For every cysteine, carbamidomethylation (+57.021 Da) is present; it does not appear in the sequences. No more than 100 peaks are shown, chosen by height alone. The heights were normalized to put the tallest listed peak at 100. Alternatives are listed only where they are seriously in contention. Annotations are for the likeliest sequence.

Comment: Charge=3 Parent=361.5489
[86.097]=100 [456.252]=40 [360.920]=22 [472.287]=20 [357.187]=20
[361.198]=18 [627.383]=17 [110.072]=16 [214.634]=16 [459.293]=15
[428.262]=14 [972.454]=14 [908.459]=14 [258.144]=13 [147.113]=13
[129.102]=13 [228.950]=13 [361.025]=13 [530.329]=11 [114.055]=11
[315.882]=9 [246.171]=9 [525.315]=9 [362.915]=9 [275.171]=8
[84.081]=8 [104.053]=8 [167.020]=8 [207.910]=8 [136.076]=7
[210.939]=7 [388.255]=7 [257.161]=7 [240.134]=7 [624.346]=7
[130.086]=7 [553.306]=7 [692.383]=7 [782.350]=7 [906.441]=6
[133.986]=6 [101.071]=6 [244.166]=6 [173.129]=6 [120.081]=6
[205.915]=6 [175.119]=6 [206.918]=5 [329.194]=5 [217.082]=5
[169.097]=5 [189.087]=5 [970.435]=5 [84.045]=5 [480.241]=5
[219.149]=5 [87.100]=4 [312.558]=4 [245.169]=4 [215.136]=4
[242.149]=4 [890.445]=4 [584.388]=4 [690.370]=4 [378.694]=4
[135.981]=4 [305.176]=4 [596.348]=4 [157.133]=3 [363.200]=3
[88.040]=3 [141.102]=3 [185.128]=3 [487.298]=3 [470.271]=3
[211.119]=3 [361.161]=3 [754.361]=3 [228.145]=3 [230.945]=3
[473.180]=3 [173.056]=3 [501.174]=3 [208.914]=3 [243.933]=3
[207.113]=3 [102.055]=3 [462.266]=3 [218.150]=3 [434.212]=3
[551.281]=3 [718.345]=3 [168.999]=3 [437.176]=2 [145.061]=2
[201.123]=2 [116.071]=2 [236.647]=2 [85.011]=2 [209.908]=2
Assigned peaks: 147.113 y1, 275.171 y2, 388.255 y3, 459.293 y4, 530.329 y5, 627.383 y6, 228.145 b2, 357.187 b3, 456.252 b4, 553.306 b5, 624.346 b6, 129.102 y1-H2O, 130.086 y1-NH3, 257.161 y2-H2O, 258.144 y2-NH3, 211.119 b2-NH3, 329.194 a3, 428.262 a4, 525.315 a5, 596.348 a6, 240.134 internal-PAA, 84.045 E-H2O immonium, 84.081 K-NH3 immonium, 86.097 L/I immonium, 101.071 Q immonium, 102.055 E immonium, 87.100 L/I immonium iso1
Ranked matches:
* AREVPAAIQK [near certain]
Chemical formula: C47H83N15O14 | Calculated mass: 1081.6244 Da | Matched intensity: 45% | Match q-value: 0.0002 | Stretches of unproven order: A1-R2

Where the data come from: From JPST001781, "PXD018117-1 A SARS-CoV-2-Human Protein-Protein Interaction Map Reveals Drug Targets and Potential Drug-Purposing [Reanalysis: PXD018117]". Enzyme: trypsin. Note that the instrument was Q Exactive Plus.